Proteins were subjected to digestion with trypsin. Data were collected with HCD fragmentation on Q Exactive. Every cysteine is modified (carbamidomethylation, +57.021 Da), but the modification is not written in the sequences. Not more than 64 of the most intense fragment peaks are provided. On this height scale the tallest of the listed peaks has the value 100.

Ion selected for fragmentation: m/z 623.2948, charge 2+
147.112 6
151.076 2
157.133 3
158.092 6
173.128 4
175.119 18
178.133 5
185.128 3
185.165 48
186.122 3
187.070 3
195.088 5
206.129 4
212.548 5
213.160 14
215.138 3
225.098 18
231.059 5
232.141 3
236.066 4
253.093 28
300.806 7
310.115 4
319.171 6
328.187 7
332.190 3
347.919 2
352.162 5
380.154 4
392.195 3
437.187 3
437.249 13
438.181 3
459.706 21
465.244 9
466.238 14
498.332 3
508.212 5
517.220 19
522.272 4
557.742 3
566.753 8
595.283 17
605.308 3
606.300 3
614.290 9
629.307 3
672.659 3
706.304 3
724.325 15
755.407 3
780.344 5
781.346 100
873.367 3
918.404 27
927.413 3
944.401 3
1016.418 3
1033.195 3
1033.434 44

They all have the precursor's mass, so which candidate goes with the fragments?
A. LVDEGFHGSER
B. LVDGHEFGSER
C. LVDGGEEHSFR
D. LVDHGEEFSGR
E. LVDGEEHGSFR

D fits best. The b and y ions that match come to 8 for A, 11 for B, 8 for C, 18 for D and 10 for E.

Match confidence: 0.99
Assignments: y1-NH3 = 158.092; y1 = 175.119; a2 = 185.165; int GE = 187.070; int HG = 195.088; b2 = 213.160; int DH-CO = 225.098; y2 = 232.141; int DH = 253.093; int DHG = 310.115; y3 = 319.171; b3 = 328.187; int VDH = 352.162; a4 = 437.249; y8++ = 459.706; b4 = 465.244; y4 = 466.238; y9-H2O++ = 508.212; y9++ = 517.220; b5 = 522.272; y10-H2O++ = 557.742; y10++ = 566.753; y5 = 595.283; prec-H2O++ = 614.290; y6-H2O = 706.304; y6 = 724.325; b7 = 780.344; y7 = 781.346; y8 = 918.404; b8 = 927.413; y9-NH3 = 1016.418; y9 = 1033.434